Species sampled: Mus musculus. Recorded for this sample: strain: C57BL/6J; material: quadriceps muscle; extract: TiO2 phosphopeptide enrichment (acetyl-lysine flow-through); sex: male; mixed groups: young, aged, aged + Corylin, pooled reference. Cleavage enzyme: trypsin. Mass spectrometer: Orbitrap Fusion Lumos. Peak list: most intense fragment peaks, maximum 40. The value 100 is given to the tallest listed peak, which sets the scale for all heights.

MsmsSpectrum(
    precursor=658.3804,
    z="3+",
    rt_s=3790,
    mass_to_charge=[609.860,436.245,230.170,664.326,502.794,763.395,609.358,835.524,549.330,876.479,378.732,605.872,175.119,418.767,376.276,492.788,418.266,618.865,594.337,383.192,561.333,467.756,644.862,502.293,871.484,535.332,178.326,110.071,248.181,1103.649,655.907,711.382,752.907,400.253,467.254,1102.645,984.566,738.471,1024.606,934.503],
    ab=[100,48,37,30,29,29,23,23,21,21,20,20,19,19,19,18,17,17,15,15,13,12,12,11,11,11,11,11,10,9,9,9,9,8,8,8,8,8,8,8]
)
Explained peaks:
175.119: y1
664.326: y6
763.395: y7
876.479: y8
1102.645: y10
378.732: b5^2
871.484: b6
436.245: b6^2
984.566: b7
492.788: b7^2
549.330: b8^2
605.872: b9^2
230.170: intact tag
1103.649: y10 isotope
Match: [+229.1629]-VRVGDDLILVSVSSER - fairly confident, 90%
PTMs: a TMT 6/10/11-plex tag on the N-terminus
Cleavages seen: 7 of 15
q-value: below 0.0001
Measured neutral mass: 1972.119 Da
Order not shown by the fragments: V1-D5, S11-E15